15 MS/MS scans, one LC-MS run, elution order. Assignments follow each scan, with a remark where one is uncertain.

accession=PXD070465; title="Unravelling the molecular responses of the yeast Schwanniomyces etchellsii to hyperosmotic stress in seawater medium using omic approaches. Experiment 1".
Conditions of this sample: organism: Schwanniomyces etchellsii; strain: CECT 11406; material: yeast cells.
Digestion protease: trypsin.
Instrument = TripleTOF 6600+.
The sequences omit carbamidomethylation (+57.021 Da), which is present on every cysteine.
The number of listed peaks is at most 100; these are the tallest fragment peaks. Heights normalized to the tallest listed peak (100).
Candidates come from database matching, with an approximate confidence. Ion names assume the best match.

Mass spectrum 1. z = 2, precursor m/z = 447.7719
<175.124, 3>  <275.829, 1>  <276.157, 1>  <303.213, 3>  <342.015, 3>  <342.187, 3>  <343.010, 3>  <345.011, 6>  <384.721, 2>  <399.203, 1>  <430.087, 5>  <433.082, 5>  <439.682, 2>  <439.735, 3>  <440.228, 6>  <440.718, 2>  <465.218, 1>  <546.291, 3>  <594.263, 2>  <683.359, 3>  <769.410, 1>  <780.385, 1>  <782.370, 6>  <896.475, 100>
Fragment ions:
303.21: y2 +RK
342.19: b3 +RAN
Interpretation: RANHIRK (prob. 30%)

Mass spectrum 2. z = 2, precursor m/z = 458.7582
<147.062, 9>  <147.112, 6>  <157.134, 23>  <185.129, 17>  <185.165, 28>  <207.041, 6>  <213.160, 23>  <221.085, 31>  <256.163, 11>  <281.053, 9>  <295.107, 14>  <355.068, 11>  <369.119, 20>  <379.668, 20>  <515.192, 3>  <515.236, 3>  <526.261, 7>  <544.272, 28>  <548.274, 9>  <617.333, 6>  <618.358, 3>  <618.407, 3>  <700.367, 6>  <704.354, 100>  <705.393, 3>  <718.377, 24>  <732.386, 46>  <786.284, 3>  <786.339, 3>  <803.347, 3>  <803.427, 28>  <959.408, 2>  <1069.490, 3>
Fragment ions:
147.11: y1 +K
548.27: y5
732.39: y7 +AL
803.43: y8 +A
185.13: b2 +LA
256.16: b3 +A
157.13: a2
Interpretation: LAALQSDAK (prob. 80%)

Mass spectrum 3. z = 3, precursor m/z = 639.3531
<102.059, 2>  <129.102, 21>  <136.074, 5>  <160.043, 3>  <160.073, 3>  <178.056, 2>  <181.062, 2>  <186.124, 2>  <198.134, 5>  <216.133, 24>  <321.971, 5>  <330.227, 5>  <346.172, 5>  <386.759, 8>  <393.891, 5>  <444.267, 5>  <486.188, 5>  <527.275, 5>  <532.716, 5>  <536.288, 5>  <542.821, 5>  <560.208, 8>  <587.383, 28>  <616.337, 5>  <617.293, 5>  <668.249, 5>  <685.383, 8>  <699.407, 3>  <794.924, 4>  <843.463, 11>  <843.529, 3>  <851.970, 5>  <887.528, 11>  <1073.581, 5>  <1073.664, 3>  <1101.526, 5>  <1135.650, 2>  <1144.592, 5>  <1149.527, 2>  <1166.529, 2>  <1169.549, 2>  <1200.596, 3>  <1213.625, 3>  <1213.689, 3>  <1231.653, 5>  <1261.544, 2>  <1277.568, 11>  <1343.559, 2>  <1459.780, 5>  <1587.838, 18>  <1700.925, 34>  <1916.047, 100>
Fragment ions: -
Interpretation: unknown

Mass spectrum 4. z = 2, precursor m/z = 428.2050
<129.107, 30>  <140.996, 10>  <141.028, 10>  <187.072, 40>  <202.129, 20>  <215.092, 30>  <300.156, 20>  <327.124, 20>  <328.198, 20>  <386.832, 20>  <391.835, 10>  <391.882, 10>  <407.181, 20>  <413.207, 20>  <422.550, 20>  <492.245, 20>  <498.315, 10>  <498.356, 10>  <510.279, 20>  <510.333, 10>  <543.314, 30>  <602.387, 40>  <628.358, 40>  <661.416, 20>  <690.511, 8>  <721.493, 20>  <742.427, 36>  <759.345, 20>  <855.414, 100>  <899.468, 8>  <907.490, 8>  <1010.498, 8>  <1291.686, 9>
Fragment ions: -
Interpretation: unassigned

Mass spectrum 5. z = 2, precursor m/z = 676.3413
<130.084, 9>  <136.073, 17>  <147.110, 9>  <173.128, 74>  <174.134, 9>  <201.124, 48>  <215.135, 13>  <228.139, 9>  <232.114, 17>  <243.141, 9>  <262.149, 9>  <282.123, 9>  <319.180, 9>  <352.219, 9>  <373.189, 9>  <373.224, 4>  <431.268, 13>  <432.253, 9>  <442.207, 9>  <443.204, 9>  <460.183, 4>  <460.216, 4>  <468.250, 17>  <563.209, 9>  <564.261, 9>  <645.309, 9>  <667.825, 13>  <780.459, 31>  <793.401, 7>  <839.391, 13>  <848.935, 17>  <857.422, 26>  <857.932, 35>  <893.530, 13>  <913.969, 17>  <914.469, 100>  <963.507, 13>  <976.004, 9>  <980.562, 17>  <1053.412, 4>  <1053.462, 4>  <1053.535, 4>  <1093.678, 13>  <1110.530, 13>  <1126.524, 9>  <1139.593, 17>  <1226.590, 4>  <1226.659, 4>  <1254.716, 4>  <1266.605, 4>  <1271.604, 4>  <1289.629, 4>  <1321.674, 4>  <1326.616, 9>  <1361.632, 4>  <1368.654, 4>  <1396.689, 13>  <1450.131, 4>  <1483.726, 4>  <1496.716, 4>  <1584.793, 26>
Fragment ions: -
Interpretation: no peptide assigned

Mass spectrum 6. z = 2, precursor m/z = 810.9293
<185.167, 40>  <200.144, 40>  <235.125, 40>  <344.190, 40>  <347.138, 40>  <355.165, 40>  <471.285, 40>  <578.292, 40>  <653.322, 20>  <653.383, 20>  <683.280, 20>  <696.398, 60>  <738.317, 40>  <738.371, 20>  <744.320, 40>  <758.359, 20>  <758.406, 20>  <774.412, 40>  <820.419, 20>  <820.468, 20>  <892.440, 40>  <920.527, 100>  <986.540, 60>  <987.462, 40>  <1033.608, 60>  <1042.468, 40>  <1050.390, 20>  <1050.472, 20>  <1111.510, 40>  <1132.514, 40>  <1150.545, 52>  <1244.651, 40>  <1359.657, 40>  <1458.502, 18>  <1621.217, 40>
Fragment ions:
471.29: y4
920.53: y8
1033.61: y9 +I
1150.55: b10
Interpretation: TEIDEISSKFPNLK (prob. 40%)

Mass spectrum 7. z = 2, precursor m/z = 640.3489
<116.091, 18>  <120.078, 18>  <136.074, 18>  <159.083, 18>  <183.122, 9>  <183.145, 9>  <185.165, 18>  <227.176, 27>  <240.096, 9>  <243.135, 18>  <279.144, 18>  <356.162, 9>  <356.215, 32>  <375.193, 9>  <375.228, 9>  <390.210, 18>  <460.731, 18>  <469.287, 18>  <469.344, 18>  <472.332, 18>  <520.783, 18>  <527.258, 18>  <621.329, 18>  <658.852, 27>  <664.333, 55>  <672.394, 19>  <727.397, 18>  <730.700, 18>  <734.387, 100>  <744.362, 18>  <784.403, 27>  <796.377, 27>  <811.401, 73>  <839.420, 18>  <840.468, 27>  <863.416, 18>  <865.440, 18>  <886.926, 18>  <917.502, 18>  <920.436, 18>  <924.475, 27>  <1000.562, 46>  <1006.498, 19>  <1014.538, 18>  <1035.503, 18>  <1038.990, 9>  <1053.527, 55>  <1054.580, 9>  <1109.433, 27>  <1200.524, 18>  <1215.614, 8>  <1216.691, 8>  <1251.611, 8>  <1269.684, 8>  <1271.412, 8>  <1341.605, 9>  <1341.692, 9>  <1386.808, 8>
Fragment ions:
664.33: y6
811.40: y7 +F
924.48: y8 +L
1053.53: y9 +E
227.18: b2 +LL
356.22: b3 +E
136.07: imm Y
Interpretation: LLELFPYEAGK (prob. 75%)

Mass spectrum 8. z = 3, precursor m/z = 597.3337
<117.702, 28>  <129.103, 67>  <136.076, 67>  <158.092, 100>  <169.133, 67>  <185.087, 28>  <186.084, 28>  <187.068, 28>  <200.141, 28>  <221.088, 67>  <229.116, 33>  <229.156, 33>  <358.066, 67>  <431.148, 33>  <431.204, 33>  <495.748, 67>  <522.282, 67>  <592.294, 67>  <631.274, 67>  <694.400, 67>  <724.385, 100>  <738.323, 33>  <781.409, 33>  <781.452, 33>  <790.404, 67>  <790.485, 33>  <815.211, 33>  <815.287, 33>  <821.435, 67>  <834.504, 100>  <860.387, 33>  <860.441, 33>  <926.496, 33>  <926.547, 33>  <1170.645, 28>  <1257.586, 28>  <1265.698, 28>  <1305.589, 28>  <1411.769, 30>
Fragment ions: -
Interpretation: not identified

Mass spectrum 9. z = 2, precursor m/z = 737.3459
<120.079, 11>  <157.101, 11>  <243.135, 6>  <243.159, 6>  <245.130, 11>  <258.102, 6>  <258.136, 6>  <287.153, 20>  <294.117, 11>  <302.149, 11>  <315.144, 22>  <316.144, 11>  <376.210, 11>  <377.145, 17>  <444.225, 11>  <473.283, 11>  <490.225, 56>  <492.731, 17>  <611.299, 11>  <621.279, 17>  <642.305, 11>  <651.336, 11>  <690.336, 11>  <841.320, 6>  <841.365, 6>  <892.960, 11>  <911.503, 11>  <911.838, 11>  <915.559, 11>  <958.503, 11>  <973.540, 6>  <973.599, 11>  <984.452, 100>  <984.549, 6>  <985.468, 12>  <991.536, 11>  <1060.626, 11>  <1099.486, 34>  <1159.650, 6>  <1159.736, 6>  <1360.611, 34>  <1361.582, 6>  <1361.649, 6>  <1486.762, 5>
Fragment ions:
611.30: y5
984.45: y8 +PFE
492.73: y8^2
1099.49: y9 +D
1360.61: y12 +GGF
490.23: b5
377.15: internal GGFD
120.08: imm F
Interpretation: IGGFDPFEFSMAR (prob. 75%)

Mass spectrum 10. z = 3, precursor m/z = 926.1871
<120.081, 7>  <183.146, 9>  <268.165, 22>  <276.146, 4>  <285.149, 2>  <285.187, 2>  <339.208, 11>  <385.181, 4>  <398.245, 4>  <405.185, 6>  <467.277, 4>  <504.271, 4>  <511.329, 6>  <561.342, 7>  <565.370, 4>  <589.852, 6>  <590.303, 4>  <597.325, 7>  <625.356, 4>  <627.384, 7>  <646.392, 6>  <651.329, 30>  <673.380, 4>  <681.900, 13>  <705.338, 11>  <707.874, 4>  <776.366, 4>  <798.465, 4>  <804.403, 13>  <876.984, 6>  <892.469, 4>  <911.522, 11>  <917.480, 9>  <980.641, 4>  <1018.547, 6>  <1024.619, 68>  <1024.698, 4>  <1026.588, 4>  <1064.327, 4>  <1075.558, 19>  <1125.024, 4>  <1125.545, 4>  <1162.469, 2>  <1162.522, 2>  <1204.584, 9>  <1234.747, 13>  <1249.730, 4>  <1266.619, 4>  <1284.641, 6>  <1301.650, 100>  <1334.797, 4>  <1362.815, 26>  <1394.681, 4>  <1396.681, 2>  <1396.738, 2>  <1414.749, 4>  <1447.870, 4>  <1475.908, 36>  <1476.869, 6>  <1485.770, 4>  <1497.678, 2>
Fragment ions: -
Interpretation: no reliable match

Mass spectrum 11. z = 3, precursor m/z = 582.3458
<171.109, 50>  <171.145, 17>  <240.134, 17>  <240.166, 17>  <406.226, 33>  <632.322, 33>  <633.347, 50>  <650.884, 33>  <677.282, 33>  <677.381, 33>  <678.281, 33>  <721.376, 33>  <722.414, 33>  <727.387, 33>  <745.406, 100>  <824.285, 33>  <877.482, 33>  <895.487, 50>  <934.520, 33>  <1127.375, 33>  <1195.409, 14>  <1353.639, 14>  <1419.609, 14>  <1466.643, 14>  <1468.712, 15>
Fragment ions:
406.23: y4
677.38: y7 +TVA
895.49: y9 +FA
877.48: y9-H2O
722.41: y15-H2O^2
Interpretation: LGLPLTVVGFATVATGTK (prob. 60%)

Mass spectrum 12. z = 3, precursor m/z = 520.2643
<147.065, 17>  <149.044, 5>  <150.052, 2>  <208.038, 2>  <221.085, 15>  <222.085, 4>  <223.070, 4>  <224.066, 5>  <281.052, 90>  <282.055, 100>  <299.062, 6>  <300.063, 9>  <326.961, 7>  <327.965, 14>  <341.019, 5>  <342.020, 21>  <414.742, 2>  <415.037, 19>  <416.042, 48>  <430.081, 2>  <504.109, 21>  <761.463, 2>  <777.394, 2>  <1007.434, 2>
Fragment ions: -
Interpretation: unknown

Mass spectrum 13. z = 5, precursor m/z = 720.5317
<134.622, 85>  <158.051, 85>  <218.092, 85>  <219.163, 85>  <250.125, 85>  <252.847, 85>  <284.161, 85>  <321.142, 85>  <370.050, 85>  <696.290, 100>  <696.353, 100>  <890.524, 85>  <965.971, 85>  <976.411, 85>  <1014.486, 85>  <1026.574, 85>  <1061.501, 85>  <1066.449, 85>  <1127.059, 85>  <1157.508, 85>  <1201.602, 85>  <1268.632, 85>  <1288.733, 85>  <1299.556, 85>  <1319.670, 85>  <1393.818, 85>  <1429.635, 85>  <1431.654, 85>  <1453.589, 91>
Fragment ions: -
Interpretation: no peptide assigned

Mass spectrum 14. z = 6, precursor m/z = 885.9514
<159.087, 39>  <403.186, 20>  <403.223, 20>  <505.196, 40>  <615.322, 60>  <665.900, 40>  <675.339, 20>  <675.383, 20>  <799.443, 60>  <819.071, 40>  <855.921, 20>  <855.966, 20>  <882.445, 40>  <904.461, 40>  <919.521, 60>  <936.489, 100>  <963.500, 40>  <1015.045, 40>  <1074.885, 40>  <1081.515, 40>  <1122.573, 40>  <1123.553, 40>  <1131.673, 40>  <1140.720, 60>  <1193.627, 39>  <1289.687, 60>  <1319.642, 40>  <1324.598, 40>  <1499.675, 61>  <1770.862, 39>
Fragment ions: -
Interpretation: unknown

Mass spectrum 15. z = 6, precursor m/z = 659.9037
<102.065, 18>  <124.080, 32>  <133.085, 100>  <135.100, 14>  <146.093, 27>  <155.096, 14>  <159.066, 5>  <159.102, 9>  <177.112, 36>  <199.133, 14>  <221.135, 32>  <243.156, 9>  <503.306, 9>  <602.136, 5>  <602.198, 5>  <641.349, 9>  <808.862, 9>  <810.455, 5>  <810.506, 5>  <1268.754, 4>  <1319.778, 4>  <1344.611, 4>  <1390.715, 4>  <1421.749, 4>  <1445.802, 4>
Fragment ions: -
Interpretation: unassigned